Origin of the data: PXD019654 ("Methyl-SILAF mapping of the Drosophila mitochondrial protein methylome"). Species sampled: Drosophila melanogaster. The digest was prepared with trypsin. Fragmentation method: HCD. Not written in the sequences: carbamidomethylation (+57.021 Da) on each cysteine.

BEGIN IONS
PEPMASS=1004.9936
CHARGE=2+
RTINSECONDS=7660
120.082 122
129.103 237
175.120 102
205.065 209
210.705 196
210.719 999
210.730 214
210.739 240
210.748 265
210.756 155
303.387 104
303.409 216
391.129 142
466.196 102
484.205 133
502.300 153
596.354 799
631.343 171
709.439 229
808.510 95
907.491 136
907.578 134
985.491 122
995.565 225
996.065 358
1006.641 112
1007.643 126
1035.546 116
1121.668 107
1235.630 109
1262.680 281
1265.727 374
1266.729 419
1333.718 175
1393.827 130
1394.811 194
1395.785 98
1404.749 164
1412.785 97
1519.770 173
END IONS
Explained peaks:
* 502.300 = y4
* 631.343 = y5 +E
* 907.491 = y7 +YL
* 1035.546 = y8 +Q
* 1262.680 = y11 +GGI
* 1333.718 = y12 +A
* 1404.749 = y13 +A
* 1519.770 = y14 +D
* 205.065 = b2 +GM[Oxidation]
* 391.129 = b4 +AD
* 129.103 = y1-H2O
Top hit: GM[Oxidation]ADVDAAGGIQYLENQLK
Confidence: 99%
Intensity explained: 23%; Bond coverage: 10 of 18; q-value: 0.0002; Order not fixed by the main ion series: G1-M2, A3-D4, G9-I11, Y13-L14, N16-K19